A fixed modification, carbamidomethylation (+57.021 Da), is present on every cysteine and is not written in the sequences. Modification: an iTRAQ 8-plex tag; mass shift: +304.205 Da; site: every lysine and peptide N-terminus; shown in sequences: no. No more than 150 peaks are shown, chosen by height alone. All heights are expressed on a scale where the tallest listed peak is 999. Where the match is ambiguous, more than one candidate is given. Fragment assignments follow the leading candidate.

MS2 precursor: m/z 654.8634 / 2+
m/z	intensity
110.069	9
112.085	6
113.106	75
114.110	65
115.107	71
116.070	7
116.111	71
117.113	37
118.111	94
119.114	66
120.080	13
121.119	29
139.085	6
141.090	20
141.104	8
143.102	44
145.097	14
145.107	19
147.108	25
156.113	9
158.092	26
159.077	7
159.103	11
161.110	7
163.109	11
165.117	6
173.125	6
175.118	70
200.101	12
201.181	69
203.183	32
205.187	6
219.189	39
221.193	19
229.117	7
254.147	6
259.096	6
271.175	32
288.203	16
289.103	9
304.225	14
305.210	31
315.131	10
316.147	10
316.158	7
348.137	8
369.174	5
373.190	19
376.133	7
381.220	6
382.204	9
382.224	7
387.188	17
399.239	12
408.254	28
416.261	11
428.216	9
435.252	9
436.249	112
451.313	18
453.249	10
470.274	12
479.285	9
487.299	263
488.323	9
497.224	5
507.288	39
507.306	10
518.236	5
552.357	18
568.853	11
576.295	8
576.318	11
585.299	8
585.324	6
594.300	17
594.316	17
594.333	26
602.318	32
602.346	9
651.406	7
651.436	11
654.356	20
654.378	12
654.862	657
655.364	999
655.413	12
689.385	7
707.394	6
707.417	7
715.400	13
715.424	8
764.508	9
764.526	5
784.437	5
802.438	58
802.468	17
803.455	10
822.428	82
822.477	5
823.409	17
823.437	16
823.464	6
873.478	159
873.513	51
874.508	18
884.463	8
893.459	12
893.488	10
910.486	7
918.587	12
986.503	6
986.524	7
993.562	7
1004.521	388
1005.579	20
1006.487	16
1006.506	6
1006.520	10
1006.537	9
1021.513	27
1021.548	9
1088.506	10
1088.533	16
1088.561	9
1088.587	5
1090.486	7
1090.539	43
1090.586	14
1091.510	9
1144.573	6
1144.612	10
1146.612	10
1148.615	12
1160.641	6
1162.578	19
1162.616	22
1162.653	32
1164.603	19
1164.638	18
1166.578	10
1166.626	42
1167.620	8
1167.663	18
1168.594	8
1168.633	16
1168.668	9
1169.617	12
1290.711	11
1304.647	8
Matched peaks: 112.09 [Imm-R-NH3], 113.11 [reporter], 114.11 [reporter], 115.11 [reporter], 116.11 [reporter], 117.11 [reporter], 118.11 [reporter], 119.11 [reporter], 121.12 [reporter], 158.09 [y1-NH3], 159.08 [internal-AS], 175.12 [y1], 200.10 [internal-AQ], 229.12 [internal-ID], 271.18 [y2-NH3], 288.20 [y2], 305.21 [whole tag], 316.15 [internal-SID], 387.19 [internal-ASID], 399.24 [y3-NH3], 408.25 [a1], 416.26 [y3], 436.25 [b1], 470.27 [y4-NH3], 479.29 [a2], 487.30 [y4], 507.29 [b2], 576.32 [b3-H2O], 585.30 [y5-NH3], 594.32 [b3], 602.32 [y5], 654.86 [precursor^2], 655.36 [precursor^2 13C], 689.39 [b4-H2O], 707.39 [b4], 715.40 [y6], 784.44 [y7-H2O], 802.44 [y7], 822.43 [b5], 823.44 [b5 13C], 873.48 [y8], 893.46 [b6], 1004.52 [b7-NH3], 1021.51 [b7]
Putative peptide: MASIDAQLR 0.99
Mods: only the fixed ones
Theoretical neutral mass: 1307.7174 Da
Matched intensity: 72%
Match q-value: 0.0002
Order not shown by the fragments: none

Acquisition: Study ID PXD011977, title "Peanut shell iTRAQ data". The sample was sourced from Arachis hypogaea. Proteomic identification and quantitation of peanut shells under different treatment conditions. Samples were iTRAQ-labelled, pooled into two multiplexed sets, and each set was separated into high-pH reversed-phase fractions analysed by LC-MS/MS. Conditions of this sample: run type: fraction series; material: shell; extract: high-pH reversed-phase peptide fraction; itraq channels: mixed treatment conditions. The proteins underwent trypsin digestion. These spectra were measured on TripleTOF 5600.